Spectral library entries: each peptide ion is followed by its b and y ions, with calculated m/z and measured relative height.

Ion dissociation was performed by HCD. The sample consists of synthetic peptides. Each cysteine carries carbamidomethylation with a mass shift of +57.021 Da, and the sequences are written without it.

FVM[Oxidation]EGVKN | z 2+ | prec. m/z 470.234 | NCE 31
133.061 41 y1+
247.144 37 b2+
261.156 63 y2+
347.165 8 y6++
360.224 8 y3+
394.180 27 b3+
396.700 17 y7++
417.246 29 y4+
546.288 33 y5+
580.244 13 b5+
693.324 100 y6+
792.392 29 y7+

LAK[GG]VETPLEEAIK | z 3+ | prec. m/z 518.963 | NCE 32
147.113 17 y1+
185.128 15 b2+
260.197 8 y2+
328.192 2 b5++
331.234 10 y3+
378.716 4 b6++
400.232 100 y7++
427.266 18 b3+
450.755 5 y8++
460.277 16 y4+
515.277 2 y9++
526.335 11 b4+
589.319 55 y5+
655.377 19 b5+
685.880 6 y11++
702.403 46 y6+
721.398 4 y12++
756.425 20 b6+
799.456 96 y7+
900.504 12 y8+
1029.546 9 y9+
1128.615 5 y10+

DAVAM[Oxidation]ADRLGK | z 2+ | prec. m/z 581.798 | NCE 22
286.140 50 b3+
439.232 100 y8++
488.766 100 y9++
524.284 100 y10++
877.456 50 y8+

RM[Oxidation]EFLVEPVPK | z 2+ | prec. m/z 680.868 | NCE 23
147.113 3 y1+
244.166 100 y2+
433.186 1 b3+
440.287 24 y4+
461.229 4 b7++
509.755 6 b8++
569.329 2 y5+
607.816 1 b10++
693.339 3 b5+
792.407 6 b6+
921.450 35 b7+
1117.571 74 b9+